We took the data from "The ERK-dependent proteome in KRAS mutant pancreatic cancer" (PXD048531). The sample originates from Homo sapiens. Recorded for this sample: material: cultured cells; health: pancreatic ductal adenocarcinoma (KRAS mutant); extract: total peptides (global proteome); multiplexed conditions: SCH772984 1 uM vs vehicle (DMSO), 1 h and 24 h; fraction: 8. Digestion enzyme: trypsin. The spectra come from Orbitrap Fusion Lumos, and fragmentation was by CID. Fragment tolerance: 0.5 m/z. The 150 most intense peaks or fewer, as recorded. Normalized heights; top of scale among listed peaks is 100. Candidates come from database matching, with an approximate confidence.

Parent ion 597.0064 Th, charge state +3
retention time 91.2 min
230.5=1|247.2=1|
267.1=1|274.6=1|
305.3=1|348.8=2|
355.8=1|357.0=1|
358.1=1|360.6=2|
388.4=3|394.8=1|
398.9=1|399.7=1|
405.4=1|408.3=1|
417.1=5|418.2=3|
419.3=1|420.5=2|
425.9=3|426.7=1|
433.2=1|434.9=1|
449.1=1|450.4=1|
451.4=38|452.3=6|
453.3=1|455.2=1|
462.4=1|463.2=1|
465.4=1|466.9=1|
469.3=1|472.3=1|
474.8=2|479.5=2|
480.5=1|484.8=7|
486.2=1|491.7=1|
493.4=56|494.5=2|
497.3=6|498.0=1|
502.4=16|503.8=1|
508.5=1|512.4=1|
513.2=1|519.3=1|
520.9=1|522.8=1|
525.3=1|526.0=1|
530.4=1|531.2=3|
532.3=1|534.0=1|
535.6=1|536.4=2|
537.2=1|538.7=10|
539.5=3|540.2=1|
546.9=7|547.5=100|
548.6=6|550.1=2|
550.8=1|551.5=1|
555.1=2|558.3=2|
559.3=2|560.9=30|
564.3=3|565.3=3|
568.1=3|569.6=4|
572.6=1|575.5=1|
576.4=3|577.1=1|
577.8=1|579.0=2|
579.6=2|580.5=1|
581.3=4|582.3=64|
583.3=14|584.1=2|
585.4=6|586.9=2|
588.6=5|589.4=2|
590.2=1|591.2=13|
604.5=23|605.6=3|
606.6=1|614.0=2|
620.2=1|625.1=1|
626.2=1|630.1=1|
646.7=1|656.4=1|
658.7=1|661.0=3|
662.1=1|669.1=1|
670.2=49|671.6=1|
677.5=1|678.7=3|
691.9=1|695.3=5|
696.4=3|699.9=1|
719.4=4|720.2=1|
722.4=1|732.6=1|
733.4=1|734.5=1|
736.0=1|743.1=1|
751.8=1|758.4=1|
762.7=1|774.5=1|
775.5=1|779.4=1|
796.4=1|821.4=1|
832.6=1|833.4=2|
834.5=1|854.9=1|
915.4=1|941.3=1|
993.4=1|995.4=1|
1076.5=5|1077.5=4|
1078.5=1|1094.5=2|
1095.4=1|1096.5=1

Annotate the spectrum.
451.4 = y1 | 452.3 = y1 iso1 | 497.3 = b6²⁺ | 538.7 = b7-H2O²⁺ | 547.5 = b7²⁺ | 564.3 = y2-H2O | 582.3 = y2 | 583.3 = y2 iso1 | 591.2 = parent-H2O³⁺ | 604.5 = b8²⁺ | 670.2 = b9²⁺ | 695.3 = y3 | 696.4 = y3 iso1 | 719.4 = b4 | 833.4 = b5 | 834.5 = b5 iso1

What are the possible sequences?
#1 (+304.21)-LIGMNC(+57.02)TLMK(+304.21): 0.99

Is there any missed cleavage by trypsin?
Missed sites: 0.

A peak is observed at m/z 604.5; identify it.
The peak at m/z 604.5 comes from b8²⁺, that is, the first 8 residues (LIGMNCTL), charge 2+.

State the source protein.
Ribonucleoside-diphosphate reductase subunit M2 (RRM2, P31350), residues 312 to 321.

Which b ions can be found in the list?
b4, b5, b6, b7, b8 and b9.